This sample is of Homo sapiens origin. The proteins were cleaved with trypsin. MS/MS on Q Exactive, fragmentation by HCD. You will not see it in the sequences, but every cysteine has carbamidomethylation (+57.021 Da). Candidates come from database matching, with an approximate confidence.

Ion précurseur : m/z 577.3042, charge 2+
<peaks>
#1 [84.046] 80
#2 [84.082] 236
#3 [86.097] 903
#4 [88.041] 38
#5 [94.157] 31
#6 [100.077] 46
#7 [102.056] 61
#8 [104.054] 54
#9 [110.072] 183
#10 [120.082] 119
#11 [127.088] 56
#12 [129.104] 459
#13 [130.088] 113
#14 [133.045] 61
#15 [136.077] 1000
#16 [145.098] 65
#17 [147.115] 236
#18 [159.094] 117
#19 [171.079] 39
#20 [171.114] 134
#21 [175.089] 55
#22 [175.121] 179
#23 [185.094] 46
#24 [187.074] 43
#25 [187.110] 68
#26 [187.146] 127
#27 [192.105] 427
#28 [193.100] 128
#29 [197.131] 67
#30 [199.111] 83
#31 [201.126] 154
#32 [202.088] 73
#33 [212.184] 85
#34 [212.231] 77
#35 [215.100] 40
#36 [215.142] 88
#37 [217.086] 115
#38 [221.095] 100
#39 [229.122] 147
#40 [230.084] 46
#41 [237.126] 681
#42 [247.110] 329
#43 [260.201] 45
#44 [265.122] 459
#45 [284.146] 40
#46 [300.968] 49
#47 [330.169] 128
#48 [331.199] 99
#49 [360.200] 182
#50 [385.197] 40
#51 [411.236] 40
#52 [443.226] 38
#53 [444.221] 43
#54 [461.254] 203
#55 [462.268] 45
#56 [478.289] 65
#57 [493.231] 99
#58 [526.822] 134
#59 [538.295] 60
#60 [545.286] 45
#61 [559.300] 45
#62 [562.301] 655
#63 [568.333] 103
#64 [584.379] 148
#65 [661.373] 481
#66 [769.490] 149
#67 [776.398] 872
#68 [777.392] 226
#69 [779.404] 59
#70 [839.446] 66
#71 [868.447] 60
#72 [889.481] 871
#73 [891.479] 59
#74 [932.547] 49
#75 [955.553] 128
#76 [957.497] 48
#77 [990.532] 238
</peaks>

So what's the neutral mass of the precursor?
The m/z less the proton mass (1.00728), all multiplied by 2, is 1152.594 Da.

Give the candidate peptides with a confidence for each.
YTLDVTTGQR - confident, 99%

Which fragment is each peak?
imm. Y	136.077
imm. L/I	86.097
y7	776.398
y8	889.481
a2	237.126
y5	562.301
y6	661.373
b2	265.122
b2-18	247.110
y9	990.532
y4	461.254
y3	360.200
y1	175.121
int VT	201.126
int LD	229.122
int TLD	330.169
int TL-28	187.146
b4	493.231
int TL	215.142
imm. Q-17	84.046
int TL-18	197.131
y4-17	444.221
imm. D	88.041

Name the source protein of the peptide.
Heterogeneous nuclear ribonucleoprotein Q (SYNCRIP, O60506), residues 133 to 142 (shared; other genes: 1).

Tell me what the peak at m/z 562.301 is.
Peak m/z 562.301 -> y5: the last 5 residues (TTGQR), charge 1+.

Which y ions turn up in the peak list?
y1, y3, y4, y5, y6, y7, y8 and y9.